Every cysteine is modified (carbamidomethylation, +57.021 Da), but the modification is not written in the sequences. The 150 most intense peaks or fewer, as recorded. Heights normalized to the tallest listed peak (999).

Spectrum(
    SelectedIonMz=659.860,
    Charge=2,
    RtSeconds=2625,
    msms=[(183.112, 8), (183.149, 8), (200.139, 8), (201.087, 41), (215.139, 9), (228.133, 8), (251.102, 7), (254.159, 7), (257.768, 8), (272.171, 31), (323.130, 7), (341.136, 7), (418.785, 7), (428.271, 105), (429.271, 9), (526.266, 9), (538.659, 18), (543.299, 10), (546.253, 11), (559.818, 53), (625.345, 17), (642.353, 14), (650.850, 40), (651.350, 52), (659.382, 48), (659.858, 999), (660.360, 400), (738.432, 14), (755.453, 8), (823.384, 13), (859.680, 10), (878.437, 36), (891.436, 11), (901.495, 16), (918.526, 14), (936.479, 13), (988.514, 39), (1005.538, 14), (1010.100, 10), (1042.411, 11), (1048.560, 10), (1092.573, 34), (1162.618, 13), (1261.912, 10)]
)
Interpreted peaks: 201.087 b(2), 251.102 int(SY), 254.159 y(2)-H2O, 272.171 y(2), 428.271 y(3), 429.271 y(3) M+1, 526.266 y(4)-NH3, 543.299 y(4), 546.253 b(5)-H2O, 559.818 y(9)++, 625.345 y(5)-NH3, 650.850 precursor-H2O++, 651.350 precursor-NH3++, 659.858 precursor++, 660.360 precursor++ M+1, 738.432 y(6)-NH3, 755.453 y(6), 891.436 b(8), 901.495 y(7)-NH3, 988.514 y(8)-NH3, 1005.538 y(8)
Likeliest peptide: AELSYLVDRPR
Reliability: very high
Runners-up: none
Elemental formula: C58H95N17O18 | Theoretical neutral mass: 1317.7041 Da | Share of listed intensity explained: 85% | Bonds covered: 6 of 10 | Protein's organism: Homo sapiens | Measured neutral mass: 1317.705 Da | Order not fixed by the main ion series: A1-E2, S4-Y5, L6-V7, P10-R11

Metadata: Species of origin: Homo sapiens. Experimental condition: material: exosomes (extracellular vesicles) from AML blasts; clinical group: acute myeloid leukemia; method: LC-MS/MS, Q Exactive. Proteins were cut into peptides with trypsin. Which fragmentation method? HCD.